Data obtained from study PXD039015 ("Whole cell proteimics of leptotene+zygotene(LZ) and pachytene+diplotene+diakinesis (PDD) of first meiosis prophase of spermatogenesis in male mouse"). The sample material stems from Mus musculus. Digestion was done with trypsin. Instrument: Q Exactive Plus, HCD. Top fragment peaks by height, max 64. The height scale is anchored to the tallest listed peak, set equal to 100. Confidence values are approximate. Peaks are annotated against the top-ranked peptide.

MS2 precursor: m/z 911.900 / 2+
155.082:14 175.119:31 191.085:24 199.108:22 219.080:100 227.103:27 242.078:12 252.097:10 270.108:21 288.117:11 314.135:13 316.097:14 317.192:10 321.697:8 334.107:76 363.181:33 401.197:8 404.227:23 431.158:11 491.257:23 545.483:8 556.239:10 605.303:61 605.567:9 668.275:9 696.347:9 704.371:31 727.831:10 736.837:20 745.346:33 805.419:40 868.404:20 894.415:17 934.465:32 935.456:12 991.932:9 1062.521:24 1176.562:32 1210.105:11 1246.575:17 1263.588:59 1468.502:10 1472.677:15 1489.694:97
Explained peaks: 155.08 [b2-CH4SO], 175.12 [y1], 191.09 [a2], 199.11 [internal PE-CO], 219.08 [b2], 227.10 [internal PE], 270.11 [b3-CH4SO], 314.14 [internal PES], 316.10 [b3-H2O], 317.19 [y3], 334.11 [b3], 404.23 [y4], 431.16 [b4], 491.26 [y5], 556.24 [internal PESNQ], 605.30 [y6], 704.37 [y7], 736.84 [y14-NH3^2], 745.35 [y14^2], 805.42 [y8], 934.47 [y9], 1062.52 [y10], 1176.56 [y11], 1246.58 [y12-NH3], 1263.59 [y12], 1472.68 [y14-NH3], 1489.69 [y14]
Peptide: M(+15.99)ADPESNQETVNSSAAR
Probability: 99%
Mods: oxidation on M1
Elemental formula: C70H115N23O32S
Explained intensity: 81%
Bond coverage: 14 of 16
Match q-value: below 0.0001
Protein: E3 ubiquitin-protein ligase TRIP12 (Trip12, G5E870)
Position in protein: 356-372
Taxon: Mus musculus